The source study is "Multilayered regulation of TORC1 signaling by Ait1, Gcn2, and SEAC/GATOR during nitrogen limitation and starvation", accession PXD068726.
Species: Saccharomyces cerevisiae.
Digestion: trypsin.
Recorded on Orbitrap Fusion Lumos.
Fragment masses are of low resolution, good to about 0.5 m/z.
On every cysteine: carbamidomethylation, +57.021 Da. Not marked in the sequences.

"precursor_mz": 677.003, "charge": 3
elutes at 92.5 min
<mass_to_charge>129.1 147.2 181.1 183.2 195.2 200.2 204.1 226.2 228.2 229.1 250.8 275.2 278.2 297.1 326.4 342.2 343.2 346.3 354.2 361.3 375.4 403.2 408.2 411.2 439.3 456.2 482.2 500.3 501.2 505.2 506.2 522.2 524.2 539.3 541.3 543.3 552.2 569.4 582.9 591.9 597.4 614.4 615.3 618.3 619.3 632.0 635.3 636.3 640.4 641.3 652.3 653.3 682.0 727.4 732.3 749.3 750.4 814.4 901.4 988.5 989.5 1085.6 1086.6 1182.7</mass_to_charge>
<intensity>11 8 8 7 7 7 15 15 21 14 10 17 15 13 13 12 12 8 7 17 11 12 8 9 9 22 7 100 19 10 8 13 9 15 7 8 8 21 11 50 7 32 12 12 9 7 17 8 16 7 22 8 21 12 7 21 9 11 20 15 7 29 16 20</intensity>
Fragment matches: 147.2 y1 | 204.1 y2 | 275.2 y3 | 346.3 y4 | 403.2 y5 | 500.3 y6 | 250.8 y6 2+ | 614.4 y7 | 727.4 y8 | 408.2 y9 2+ | 988.5 y11 | 1085.6 y12 | 543.3 y12 2+ | 1182.7 y13 | 591.9 y13 2+ | 640.4 y14 2+ | 228.2 b2 | 342.2 b3 | 456.2 b4 | 569.4 b5 | 129.1 y1-H2O | 482.2 y6-H2O | 597.4 y7-NH3 | 582.9 y13-H2O 2+ | 682.0 y15-H3PO4 2+ | 439.3 b4-NH3 | 732.3 b6-H2O | 749.3 b7-H3PO4 | 200.2 a2 | 541.3 a5 | 814.4 y9 or b15 2+ | 901.4 y10 or y18 2+ | 501.2 y6 M+1 | 615.3 y7 M+1 | 989.5 y11 M+1 | 1086.6 y12 M+1
Best candidate: INNNIT[Phospho]PPPSSSLNPGAAGK
Probability correct: 99%
Elemental formula: C83H138N25O32P; Monoisotopic mass: 2027.9677 Da; Bonds covered: 17 of 19; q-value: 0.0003; From protein: Transcriptional regulatory protein GAT1 (GAT1, P43574); Position in protein: 364-383; Observed mass: 2027.987 Da; Order taken from the database: I1-N2